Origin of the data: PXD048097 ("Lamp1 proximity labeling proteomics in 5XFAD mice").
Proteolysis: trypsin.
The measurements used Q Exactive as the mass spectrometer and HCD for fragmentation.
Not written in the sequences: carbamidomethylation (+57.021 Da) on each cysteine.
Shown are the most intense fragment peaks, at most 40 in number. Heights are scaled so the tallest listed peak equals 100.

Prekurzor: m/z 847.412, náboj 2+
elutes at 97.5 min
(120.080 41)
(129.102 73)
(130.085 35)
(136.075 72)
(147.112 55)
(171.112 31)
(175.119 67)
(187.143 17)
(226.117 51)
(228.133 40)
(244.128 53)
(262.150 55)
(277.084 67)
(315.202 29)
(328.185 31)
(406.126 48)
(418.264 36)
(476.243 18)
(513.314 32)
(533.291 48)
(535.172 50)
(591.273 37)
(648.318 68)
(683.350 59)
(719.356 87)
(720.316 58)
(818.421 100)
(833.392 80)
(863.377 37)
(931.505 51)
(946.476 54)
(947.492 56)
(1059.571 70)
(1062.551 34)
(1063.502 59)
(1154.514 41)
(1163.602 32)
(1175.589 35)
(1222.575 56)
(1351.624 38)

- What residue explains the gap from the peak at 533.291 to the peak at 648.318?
  The gap amounts to 115.027; the matching residue is asparagine (N) with deamidation at residue mass 115.027.

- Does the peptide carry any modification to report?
  Yes, modified as follows: deamidation on N11.

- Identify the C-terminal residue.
  Lysine [K].

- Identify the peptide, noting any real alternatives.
  VSGVECMIVAN(deam)DATVK
Estimated probability: 99%
Competing matches: none in contention

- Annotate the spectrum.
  {"y8": 818.421, "y7": 719.356, "y1-H2O": 129.102, "y6": 648.318, "y11": 1222.575, "y1": 147.112, "b3": 244.128, "y9": 931.505, "b3-H2O": 226.117, "y5": 533.291, "y12": 1351.624, "y4": 418.264, "y1-NH3": 130.085, "y10": 1062.551}